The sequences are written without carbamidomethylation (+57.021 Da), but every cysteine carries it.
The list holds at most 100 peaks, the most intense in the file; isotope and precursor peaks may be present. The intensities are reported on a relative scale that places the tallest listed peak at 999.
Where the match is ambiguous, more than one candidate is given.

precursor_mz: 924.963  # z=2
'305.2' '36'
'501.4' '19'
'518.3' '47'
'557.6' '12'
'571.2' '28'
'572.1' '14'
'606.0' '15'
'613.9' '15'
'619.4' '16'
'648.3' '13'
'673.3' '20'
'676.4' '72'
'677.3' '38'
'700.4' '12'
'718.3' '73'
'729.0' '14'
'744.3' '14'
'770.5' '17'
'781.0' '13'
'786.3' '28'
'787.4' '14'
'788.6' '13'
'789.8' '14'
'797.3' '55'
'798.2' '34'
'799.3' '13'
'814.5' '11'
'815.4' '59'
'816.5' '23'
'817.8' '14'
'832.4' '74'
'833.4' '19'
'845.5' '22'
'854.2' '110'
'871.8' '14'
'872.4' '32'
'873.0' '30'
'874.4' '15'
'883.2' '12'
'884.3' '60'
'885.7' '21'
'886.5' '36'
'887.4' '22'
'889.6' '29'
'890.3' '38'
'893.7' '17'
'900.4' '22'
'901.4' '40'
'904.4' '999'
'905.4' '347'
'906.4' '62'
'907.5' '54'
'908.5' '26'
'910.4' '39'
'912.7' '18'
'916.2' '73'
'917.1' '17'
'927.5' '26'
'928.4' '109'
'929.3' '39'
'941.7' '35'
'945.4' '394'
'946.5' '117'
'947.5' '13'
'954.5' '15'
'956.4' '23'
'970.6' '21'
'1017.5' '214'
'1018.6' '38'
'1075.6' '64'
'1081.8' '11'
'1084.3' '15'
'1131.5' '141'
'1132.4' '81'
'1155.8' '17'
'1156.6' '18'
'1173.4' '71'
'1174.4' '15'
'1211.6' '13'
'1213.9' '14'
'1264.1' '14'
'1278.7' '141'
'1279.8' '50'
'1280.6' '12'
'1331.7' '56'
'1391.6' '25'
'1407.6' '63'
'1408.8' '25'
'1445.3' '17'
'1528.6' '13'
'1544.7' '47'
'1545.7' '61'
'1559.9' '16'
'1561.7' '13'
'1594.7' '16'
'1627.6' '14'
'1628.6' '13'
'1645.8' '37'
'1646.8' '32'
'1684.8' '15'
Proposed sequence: AALGEEFNLPMGTNVTGK (confidence 99%)
Molecular formula: C80H129N21O27S
Calculated monoisotopic mass: 1847.9087 Da
Explained intensity: 72%
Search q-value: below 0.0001
Order not fixed by the main ion series: G4-E5, P10-M11, G12-T13, N14-V15, G17-K18
Explained peaks: y3 = 305.2; y5 = 518.3; b6 = 571.2; b6 M+1 = 572.1; y7 = 676.4; y7 M+1 = 677.3; b7 = 718.3; y15 2+ = 797.3; b8-NH3 = 815.4; b8-NH3 M+1 = 816.5; b8 = 832.4; b8 M+1 = 833.4; y16 2+ = 854.2; y9-H2O = 886.5; y17 2+ = 889.6; y9 = 904.4; y9 M+1 = 905.4; b9-H2O = 927.5; b9-NH3 = 928.4; b9-NH3 M+1 = 929.3; b9 = 945.4; b9 M+1 = 946.5; y10 = 1017.5; y10 M+1 = 1018.6; y11 = 1131.5; y11 M+1 = 1132.4; b11 = 1173.4; b11 M+1 = 1174.4; y12 = 1278.7; y12 M+1 = 1279.8; b13 = 1331.7; y13 = 1407.6; y13 M+1 = 1408.8; b15 = 1544.7; b16 = 1645.8; b16 M+1 = 1646.8

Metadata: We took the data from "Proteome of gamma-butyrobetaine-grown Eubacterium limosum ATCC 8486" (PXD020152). The sample was prepared from Eubacterium limosum. Conditions of this sample: strain: ATCC 8486; genome: CP019962.1; material: cells; treatment: gamma-butyrobetaine as growth substrate; dose: 50 mM; medium: defined anaerobic low salt medium. The protease here was trypsin. MS instrument: Orbitrap Fusion. Fragment tolerance: 0.5 m/z.